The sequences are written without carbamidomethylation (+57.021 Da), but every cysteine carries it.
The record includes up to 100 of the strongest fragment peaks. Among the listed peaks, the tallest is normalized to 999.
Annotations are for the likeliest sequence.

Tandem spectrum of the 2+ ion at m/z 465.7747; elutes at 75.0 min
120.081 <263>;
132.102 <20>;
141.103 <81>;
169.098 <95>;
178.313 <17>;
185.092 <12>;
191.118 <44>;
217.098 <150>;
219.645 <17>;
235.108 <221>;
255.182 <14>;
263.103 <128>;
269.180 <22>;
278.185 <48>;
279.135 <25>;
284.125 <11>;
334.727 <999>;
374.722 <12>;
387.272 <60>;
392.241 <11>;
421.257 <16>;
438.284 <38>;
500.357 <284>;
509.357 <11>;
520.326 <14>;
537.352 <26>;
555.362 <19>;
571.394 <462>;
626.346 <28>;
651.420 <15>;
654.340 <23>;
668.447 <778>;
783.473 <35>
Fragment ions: y1 (132.102), y3 (387.272), y4 (500.357), y5 (571.394), y6 (668.447), y6^2 (334.727), y7 (783.473), y7^2 (392.241), b2 (263.103), y6-NH3 (651.420), a2 (235.108), int. PA-CO (141.103), int. PA (169.098), int. DPA (284.125), int. PAIR (438.284), int. PAIRV (537.352), imm F (120.081)
Interpretation: FDPAIRVL (confidence 99%)
Modifications: none
Chemical formula: C44H71N11O11
Theoretical neutral mass: 929.5335 Da
Precursor error: +1.5 ppm
Matched intensity: 88%
Bond coverage: 6 of 7
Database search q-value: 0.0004
Order not shown by the fragments: R6-V7

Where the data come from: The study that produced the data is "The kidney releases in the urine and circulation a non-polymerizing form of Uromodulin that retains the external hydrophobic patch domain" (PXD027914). Sample source (organism): Homo sapiens. Sample conditions: method: Orbitrap Fusion Lumos, chymotrypsin digest, EThcD. For digestion, chymotrypsin was used. Spectra were acquired by HCD fragmentation.